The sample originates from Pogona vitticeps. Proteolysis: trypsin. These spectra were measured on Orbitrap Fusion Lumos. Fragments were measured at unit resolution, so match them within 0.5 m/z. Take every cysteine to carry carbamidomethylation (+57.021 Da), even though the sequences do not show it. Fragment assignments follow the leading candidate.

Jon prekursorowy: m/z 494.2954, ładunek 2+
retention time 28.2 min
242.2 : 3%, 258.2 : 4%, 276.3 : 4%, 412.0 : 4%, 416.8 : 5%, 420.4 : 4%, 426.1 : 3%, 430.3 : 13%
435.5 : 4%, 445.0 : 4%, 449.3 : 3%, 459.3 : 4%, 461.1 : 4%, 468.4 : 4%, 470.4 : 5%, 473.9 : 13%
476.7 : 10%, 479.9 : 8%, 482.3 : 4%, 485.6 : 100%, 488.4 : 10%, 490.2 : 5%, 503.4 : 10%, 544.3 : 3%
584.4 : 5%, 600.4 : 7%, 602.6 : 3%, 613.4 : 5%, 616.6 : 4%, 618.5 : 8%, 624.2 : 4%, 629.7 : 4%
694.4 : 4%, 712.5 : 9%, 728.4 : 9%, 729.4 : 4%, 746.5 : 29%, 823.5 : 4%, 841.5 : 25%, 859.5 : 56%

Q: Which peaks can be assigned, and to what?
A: y_2 (276.3); y_4 (503.4); y_5 (618.5); y_6 (746.5); y_7 (859.5); y_7++ (430.3); b_2 (242.2); b_5 (613.4); b_6 (712.5); b_7 (841.5); y_2-H2O (258.2); y_5-H2O (600.4); y_6-H2O (728.4); b_4-NH3 (468.4); b_6-H2O (694.4); b_7-H2O (823.5); parent-H2O++ (485.6)

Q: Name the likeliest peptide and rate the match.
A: KLQDKVEK
Confidence: very high, 99%

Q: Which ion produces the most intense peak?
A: That's parent-H2O++ at m/z 485.6, in other words the whole peptide after loss of water.

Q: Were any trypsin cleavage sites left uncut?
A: The enzyme failed to cut after K1 and K5, giving a count of 2.